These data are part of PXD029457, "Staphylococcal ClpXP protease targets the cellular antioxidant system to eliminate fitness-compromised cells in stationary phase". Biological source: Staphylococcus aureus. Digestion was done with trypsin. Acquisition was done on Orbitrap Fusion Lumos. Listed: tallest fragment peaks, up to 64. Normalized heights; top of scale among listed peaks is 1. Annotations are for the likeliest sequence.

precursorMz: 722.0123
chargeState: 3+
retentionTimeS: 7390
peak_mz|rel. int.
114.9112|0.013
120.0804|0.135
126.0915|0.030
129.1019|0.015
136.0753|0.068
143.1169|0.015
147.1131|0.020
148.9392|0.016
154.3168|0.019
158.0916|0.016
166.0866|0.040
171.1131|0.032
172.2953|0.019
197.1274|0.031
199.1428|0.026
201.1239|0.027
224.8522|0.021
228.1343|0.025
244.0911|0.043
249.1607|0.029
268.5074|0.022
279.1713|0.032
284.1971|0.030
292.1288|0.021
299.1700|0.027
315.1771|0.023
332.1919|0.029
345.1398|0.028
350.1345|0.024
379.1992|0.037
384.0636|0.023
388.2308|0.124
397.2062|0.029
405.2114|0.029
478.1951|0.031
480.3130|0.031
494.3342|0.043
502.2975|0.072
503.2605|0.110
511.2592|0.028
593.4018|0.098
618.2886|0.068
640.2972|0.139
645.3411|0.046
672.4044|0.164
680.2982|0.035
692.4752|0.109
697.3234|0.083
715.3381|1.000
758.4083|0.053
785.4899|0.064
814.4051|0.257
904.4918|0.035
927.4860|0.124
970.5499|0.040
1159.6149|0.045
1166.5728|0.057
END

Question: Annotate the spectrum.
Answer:
- y4, 388.23
- y5, 503.26
- y6, 618.29
- y7, 715.34
- y8, 814.41
- y9, 927.49
- b4, 397.21
- b5, 511.26
- b6, 640.30
- b7, 697.32
- y1-NH3, 158.09
- b4-H2O, 379.20
- b7-NH3, 680.30
- a2, 197.13
- internal-TNE, 345.14
- internal-EGY, 350.13
- F immonium, 120.08
- Y immonium, 136.08

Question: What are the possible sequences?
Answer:
1. [Gln->pyro-Glu]-QLATNEGYETFIVPDDVGGR (very strong, 99%)
Apparently also in the isolation window: VPVIAIVIGEGGSGGALGIGIANK, charge 3, m/z 721.42; its peaks: y1 147.11, y3 332.19, y5 502.30, b6 593.40, y7 672.40, b7 692.48, y8 785.49